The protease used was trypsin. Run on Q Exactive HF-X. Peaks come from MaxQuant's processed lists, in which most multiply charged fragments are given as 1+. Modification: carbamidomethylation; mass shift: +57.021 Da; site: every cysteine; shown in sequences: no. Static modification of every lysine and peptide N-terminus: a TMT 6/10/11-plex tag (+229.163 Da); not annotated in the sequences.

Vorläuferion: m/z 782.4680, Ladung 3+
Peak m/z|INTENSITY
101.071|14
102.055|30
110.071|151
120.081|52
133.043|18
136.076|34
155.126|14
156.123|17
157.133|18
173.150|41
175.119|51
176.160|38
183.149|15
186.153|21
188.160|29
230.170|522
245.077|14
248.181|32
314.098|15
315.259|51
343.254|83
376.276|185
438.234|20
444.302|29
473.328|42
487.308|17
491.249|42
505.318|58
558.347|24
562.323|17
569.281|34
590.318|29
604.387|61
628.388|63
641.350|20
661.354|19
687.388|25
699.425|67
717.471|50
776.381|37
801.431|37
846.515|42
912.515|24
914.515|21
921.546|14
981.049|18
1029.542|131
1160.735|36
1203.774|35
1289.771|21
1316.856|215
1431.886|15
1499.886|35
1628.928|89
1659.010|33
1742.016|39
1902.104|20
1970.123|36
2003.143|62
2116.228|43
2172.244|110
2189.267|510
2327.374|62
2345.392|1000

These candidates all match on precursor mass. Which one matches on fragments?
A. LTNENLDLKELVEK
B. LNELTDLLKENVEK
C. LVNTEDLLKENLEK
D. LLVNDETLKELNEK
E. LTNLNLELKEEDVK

Best fit: A

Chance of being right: 99%
Marked peaks: {"102.055": "imm E", "230.170": "intact tag", "315.259": "a1+", "343.254": "b1+", "376.276": "y1+", "444.302": "b2+", "487.308": "y2-H2O+", "505.318": "y2+", "558.347": "b3+", "604.387": "y3+", "687.388": "b4+", "717.471": "y4+", "801.431": "b5+", "846.515": "y5+", "914.515": "b6+", "1029.542": "b7+", "1203.774": "y6+", "1316.856": "y7+", "1431.886": "y8+", "1499.886": "b9+", "1628.928": "b10+", "1659.010": "y10+", "1742.016": "b11+", "1902.104": "y12+", "1970.123": "b13+", "2003.143": "y13+", "2345.392": "precursor+"}